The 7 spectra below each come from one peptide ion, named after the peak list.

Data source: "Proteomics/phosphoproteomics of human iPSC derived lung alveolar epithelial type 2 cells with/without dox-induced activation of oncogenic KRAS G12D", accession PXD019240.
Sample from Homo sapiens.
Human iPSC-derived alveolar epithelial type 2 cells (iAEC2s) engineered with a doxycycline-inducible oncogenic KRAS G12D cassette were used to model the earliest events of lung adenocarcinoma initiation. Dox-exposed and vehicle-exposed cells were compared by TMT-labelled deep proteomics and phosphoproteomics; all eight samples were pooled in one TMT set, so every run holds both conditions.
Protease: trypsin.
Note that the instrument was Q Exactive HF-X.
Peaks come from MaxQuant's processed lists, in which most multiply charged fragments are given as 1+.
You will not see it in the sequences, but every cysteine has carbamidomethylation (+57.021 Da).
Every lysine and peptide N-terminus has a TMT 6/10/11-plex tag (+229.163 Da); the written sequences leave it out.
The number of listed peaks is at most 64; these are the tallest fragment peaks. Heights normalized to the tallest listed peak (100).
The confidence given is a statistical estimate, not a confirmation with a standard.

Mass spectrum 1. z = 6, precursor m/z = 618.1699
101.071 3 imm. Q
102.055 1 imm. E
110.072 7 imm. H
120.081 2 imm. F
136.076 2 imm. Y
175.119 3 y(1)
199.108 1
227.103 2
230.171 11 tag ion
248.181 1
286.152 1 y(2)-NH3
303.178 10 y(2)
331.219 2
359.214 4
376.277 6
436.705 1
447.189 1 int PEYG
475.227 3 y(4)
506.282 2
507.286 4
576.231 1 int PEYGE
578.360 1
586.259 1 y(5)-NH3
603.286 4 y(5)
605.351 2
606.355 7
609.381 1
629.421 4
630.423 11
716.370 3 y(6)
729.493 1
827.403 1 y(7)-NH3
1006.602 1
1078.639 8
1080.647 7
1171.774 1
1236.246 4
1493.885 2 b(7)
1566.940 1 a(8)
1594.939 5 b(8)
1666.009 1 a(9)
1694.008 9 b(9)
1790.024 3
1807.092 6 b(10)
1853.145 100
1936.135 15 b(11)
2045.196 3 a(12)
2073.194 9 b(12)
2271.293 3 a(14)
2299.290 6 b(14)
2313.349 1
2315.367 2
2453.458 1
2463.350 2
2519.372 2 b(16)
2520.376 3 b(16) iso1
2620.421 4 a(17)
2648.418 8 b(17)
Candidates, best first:
1. KKFACNGTVIEHPEYGEVIQLQGDQR (confident, 99%)

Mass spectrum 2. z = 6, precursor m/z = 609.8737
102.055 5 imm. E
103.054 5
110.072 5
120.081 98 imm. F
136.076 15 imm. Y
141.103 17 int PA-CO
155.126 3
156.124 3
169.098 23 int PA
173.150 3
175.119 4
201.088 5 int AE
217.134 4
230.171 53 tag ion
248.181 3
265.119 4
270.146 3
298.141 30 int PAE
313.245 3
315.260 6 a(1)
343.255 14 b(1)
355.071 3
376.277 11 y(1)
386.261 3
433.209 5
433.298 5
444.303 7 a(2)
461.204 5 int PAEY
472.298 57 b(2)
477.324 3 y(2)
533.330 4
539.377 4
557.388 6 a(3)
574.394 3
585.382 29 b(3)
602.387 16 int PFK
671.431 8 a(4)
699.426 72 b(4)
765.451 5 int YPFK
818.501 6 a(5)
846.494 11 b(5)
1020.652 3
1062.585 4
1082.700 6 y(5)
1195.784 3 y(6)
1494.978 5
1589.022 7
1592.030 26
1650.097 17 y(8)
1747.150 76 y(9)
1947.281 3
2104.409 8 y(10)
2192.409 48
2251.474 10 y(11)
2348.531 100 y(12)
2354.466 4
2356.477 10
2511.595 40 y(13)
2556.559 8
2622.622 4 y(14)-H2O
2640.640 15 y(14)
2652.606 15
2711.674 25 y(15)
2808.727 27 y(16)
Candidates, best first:
1. IEINFPAEYPFKPPKITFKTK (confident, 99%)

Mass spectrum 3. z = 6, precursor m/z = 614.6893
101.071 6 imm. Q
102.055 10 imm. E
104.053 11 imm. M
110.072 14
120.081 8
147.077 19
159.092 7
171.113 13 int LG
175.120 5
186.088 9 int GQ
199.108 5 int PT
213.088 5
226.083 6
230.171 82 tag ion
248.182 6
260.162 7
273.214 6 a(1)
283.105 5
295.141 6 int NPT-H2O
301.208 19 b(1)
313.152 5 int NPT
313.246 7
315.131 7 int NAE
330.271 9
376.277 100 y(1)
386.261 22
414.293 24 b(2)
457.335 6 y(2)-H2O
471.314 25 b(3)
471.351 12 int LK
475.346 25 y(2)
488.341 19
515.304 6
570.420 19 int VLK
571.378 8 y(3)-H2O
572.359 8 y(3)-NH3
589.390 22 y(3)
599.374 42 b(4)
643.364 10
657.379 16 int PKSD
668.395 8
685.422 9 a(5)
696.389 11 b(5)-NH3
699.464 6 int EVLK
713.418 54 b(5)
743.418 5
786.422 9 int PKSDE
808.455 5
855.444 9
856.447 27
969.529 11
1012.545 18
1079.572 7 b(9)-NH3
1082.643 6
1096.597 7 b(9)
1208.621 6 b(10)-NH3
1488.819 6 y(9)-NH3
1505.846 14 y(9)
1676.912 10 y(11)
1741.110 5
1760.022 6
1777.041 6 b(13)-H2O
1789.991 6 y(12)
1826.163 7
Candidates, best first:
1. ALGQNPTNAEVLKVLGNPKSDEMNVK (fairly confident, 90%)

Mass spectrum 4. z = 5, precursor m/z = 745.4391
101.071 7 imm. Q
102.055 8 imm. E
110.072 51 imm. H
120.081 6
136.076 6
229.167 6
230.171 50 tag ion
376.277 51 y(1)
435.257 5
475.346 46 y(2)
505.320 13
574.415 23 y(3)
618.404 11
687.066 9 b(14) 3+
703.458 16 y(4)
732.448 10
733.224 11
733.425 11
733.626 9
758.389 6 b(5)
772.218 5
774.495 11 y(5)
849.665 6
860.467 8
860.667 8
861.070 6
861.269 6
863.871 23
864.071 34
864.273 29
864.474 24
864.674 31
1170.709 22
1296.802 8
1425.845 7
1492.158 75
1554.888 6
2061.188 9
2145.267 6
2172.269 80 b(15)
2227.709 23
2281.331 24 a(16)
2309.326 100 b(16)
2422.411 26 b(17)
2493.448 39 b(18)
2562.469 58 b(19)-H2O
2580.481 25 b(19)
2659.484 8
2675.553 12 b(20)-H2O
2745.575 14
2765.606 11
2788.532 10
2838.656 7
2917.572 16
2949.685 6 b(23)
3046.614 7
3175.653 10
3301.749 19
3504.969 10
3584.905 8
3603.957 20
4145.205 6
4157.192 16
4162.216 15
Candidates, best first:
1. EANVDAATKKGNTALHIASLAGQAEVVK (fairly confident, 90%)

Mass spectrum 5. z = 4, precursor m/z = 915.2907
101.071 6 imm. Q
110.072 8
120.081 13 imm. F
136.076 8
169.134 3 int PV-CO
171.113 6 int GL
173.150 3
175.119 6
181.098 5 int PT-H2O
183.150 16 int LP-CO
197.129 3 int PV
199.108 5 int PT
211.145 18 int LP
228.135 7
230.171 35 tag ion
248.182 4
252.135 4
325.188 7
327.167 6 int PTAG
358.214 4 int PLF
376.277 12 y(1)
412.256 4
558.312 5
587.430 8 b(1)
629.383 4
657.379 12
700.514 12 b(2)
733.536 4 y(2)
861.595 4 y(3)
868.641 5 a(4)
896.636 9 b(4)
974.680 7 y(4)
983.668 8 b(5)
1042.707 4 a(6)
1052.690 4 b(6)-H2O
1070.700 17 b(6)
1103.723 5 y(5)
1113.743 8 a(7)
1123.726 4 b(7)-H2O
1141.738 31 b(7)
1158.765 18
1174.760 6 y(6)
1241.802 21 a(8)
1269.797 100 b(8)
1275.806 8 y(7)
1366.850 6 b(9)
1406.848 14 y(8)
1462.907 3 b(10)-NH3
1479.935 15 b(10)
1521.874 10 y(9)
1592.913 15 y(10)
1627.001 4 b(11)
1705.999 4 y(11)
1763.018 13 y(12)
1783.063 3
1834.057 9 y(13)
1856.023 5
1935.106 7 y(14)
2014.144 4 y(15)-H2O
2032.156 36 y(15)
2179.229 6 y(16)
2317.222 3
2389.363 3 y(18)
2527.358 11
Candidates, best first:
1. KLPVSSAQPLFPTAGLADMTAELQKK (confident, 99%)

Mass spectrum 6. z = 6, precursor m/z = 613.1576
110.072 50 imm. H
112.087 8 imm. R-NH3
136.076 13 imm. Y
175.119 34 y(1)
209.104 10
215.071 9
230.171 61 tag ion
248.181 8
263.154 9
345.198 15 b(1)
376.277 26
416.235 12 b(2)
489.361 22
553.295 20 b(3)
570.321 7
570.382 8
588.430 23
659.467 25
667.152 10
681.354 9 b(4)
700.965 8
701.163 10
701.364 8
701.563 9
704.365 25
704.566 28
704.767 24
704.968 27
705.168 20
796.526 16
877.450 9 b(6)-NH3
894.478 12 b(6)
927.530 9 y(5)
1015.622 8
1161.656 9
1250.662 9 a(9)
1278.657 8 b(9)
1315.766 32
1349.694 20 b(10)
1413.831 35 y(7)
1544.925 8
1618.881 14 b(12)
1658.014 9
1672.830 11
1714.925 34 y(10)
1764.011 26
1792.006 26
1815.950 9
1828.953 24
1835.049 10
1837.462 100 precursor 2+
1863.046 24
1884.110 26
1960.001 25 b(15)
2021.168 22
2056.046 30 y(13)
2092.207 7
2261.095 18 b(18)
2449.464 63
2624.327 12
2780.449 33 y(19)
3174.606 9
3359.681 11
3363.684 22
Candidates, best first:
1. DAHQGRPTWALRPEDGEDKEMKTYR (confident, 99%)

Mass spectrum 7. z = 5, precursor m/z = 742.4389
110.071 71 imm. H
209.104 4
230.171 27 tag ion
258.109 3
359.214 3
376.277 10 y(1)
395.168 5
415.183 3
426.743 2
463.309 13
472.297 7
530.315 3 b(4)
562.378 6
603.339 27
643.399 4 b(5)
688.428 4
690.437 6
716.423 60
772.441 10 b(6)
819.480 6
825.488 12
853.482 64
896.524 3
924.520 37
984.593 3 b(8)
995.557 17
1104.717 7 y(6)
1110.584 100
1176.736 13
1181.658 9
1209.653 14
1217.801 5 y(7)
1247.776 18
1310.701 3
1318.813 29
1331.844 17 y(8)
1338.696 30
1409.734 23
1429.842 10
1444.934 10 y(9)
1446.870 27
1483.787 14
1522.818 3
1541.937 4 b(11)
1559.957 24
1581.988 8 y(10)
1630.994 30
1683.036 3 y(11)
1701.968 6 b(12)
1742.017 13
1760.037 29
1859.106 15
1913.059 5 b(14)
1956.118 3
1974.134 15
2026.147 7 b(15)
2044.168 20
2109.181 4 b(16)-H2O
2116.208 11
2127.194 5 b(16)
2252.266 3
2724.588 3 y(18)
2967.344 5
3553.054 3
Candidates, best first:
1. VSGGLEVLAEKCPNLTHLNLSGNKIK (confident, 99%)